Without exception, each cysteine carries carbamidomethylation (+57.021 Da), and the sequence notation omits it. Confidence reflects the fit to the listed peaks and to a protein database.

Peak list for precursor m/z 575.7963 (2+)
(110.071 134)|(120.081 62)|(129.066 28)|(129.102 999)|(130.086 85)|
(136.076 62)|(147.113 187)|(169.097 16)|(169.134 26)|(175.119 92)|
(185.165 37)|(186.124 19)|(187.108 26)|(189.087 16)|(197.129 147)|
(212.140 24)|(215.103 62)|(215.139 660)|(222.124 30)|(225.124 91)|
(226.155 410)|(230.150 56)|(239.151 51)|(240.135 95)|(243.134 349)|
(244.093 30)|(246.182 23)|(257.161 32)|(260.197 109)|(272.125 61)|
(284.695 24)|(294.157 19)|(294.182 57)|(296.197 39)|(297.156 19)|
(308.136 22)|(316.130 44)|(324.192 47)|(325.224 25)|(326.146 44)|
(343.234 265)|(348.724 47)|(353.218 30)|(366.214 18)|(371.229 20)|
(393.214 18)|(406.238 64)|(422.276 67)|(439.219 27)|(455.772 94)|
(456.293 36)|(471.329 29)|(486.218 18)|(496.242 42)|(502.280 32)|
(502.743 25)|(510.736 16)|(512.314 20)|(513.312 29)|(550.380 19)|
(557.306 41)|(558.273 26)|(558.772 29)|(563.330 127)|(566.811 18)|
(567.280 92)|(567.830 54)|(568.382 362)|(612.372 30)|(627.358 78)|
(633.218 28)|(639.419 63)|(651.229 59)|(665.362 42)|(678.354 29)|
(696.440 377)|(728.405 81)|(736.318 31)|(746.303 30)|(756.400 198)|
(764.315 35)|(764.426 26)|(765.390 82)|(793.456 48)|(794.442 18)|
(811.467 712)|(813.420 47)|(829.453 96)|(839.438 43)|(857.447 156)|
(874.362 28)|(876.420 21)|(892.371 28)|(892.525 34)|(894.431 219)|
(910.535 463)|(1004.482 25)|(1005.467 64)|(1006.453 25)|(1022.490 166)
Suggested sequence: KQESDGFAIR (fairly confident)
Modified residues: none | Calculated mass: 1149.5778 Da | Mass error: +0.2 ppm | Backbone bonds with an ion: 6 of 9 | Residues whose order the peaks leave open: G6-I9
Peak identities:
- 120.081: immonium F
- 175.119: y1
- 239.151: b2-18
- 240.135: b2-17
- 257.161: b2
- 502.743: y9-18(2+)
- 563.330: y5
- 567.280: precursor-17(2+)
- 678.354: y6
- 765.390: y7
- 876.420: y8-18
- 894.431: y8
- 1004.482: y9-18
- 1005.467: y9-17
- 1022.490: y9

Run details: Digest: trypsin. Note that the data were acquired on Orbitrap Exploris 480 with HCD fragmentation.